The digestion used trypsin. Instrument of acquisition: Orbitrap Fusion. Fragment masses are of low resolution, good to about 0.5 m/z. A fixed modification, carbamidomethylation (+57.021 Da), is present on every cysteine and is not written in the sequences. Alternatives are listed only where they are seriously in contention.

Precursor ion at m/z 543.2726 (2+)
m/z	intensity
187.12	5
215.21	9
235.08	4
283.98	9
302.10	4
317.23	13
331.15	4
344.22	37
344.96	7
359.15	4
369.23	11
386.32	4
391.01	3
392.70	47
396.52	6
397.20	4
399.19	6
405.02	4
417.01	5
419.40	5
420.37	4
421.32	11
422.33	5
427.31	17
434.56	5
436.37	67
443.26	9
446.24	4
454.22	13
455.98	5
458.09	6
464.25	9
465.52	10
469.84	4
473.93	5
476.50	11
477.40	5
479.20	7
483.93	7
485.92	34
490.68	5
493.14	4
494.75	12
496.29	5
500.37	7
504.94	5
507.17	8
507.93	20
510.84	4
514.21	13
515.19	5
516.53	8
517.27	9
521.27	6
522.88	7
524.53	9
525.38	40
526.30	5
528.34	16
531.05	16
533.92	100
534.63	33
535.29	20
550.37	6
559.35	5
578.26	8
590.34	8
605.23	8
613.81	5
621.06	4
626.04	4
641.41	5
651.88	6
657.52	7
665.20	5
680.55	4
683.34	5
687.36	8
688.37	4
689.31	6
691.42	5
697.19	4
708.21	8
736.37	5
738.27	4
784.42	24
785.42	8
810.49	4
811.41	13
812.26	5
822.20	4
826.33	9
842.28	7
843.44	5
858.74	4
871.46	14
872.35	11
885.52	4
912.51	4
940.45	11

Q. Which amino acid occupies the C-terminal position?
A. R = arginine.

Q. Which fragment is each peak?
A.
421.32	y3 +FVR
550.37	y4 +E
687.36	y5 +H
344.22	y5²⁺
784.42	y6 +P
392.70	y6²⁺
871.46	y7 +S
436.37	y7²⁺
485.92	y8²⁺ +V
215.21	b2 +DV
302.10	b3 +S
399.19	b4 +P
665.20	b6 +HE
283.98	b3-H2O
187.12	a2
533.92	prec-H2O²⁺
688.37	y5 isotope
785.42	y6 isotope

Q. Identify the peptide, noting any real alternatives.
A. DVSPHEFVR
Estimated probability: 99%

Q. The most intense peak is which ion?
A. What appears at m/z 533.92 is prec-H2O²⁺, namely the whole peptide after loss of water.

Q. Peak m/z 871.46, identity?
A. That's y7 at m/z 871.46, in other words the last 7 residues (SPHEFVR), charge 1+.

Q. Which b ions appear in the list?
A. b2, b3, b4 and b6.